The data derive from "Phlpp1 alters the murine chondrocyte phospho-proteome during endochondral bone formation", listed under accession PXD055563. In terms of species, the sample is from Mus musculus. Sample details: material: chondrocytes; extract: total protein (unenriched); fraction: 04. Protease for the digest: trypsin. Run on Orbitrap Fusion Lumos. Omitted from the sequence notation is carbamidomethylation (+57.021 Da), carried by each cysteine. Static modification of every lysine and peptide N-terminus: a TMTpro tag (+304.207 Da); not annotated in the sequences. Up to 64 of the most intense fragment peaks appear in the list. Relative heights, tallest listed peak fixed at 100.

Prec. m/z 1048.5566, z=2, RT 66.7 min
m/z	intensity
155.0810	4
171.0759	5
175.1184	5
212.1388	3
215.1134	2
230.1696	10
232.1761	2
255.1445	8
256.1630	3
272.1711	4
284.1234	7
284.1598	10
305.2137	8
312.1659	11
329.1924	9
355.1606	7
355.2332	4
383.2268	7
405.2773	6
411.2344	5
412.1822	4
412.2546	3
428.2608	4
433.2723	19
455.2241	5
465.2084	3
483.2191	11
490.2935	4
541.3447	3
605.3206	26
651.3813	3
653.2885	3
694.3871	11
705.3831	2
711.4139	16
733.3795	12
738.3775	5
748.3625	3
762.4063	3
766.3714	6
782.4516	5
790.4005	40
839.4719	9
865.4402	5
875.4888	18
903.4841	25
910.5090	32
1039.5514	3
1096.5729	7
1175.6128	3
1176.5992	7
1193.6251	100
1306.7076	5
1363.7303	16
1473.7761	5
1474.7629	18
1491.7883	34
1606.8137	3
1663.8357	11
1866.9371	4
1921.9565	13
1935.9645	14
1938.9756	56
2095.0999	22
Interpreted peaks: 175.1184 [y(1)], 272.1711 [y(2)], 329.1924 [y(3)], 428.2608 [y(4)], 541.3447 [y(5)], 711.4139 [y(7)], 782.4516 [y(8)], 839.4719 [y(9)], 910.5090 [y(10)], 1039.5514 [y(11)], 1096.5729 [y(12)], 1193.6251 [y(13)], 1306.7076 [y(14)], 1363.7303 [y(15)], 1491.7883 [y(16)], 1606.8137 [y(17)], 1663.8357 [y(18)], 433.2723 [b(1)], 490.2935 [b(2)], 605.3206 [b(3)], 733.3795 [b(4)], 790.4005 [b(5)], 903.4841 [b(6)], 255.1445 [y(2)-NH3], 312.1659 [y(3)-NH3], 411.2344 [y(4)-NH3], 694.3871 [y(7)-NH3], 1175.6128 [y(13)-H2O], 1176.5992 [y(13)-NH3], 1473.7761 [y(16)-H2O], 1474.7629 [y(16)-NH3], 405.2773 [a(1)], 705.3831 [a(4)], 762.4063 [a(5)], 875.4888 [a(6)], 155.0810 [internal-PG], 171.0759 [internal-P(ox)G], 284.1234 [internal-PGE], 284.1598 [internal-P(ox)GL], 355.1606 [internal-PGEA], 383.2268 [internal-P(ox)GLV], 412.1822 [internal-PGEAG], 483.2191 [internal-PGEAGA], 305.2137 [cleaved tag]
Possible identities: {"QGDQGIPGEAGAP(ox)GLVGPR": "75%"}